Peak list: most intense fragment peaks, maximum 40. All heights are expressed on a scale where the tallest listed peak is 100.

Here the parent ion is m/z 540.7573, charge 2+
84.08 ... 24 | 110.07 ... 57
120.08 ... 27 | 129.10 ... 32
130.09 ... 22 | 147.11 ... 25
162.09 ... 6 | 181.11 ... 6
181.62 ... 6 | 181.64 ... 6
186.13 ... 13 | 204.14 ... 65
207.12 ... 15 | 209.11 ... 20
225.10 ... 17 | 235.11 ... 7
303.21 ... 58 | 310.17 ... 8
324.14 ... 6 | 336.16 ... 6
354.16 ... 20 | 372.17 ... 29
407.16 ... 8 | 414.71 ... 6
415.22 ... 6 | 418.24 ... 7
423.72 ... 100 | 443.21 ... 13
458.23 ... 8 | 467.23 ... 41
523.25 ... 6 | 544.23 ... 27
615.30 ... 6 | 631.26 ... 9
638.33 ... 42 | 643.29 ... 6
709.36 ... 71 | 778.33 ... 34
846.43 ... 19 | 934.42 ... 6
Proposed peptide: FSHAGYDVGK (99%)
PTMs: none; Precursor error: -3.3 ppm; Matched intensity: 89%; Bond coverage: 8 of 9; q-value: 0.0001; Precursor neutral mass: 1079.500 Da; Peptide ends: one end was not made by the enzyme; Residues whose order the peaks leave open: G5-Y6
Fragment assignments:
m/z 84.08: imm(K-NH3)
m/z 110.07: imm(H)
m/z 120.08: imm(F)
m/z 129.10: y1-H2O
m/z 130.09: y1-NH3
m/z 147.11: y1
m/z 181.11: int. HA-CO
m/z 186.13: y2-H2O
m/z 204.14: y2
m/z 207.12: a2
m/z 209.11: int. HA
m/z 225.10: int. SH
m/z 235.11: b2
m/z 303.21: y3
m/z 354.16: b3-H2O
m/z 372.17: b3
m/z 414.71: y8-H2O++
m/z 415.22: a4
m/z 418.24: y4
m/z 423.72: y8++
m/z 443.21: b4
m/z 458.23: y9-H2O++
m/z 467.23: y9++
m/z 638.33: y6
m/z 709.36: y7
m/z 778.33: b7
m/z 846.43: y8
m/z 934.42: b9

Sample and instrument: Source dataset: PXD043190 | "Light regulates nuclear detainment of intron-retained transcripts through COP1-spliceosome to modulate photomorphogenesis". Origin (species): Arabidopsis thaliana. The sample: genotype: DCS3 overexpression (HA tag); treatment: immunoprecipitation bait DCS3 (HA tag). Enzyme used for proteolysis: trypsin. Spectra from Orbitrap Fusion, fragmentation method HCD.